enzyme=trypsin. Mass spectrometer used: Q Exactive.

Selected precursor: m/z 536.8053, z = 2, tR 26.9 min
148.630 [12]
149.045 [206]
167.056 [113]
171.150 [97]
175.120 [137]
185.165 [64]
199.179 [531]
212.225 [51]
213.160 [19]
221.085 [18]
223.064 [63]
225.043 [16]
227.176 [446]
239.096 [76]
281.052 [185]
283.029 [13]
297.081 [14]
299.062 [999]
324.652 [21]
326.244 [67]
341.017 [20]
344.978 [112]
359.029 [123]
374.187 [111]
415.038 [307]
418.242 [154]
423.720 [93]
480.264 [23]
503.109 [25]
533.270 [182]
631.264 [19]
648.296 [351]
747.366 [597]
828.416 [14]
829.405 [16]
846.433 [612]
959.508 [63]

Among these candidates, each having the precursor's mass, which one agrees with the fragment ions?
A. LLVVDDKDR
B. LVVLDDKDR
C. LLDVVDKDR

Choose A, LLVVDDKDR.

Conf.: near certain
Peak identities:
* 175.12 = y1
* 418.24 = y3
* 533.27 = y4
* 648.30 = y5
* 324.65 = y5^2+
* 747.37 = y6
* 374.19 = y6^2+
* 846.43 = y7
* 423.72 = y7^2+
* 480.26 = y8^2+
* 227.18 = b2
* 326.24 = b3
* 631.26 = y5-17
* 828.42 = y7-18
* 829.41 = y7-17
* 199.18 = a2
* 185.17 = int(LV-28)
* 213.16 = int(LV)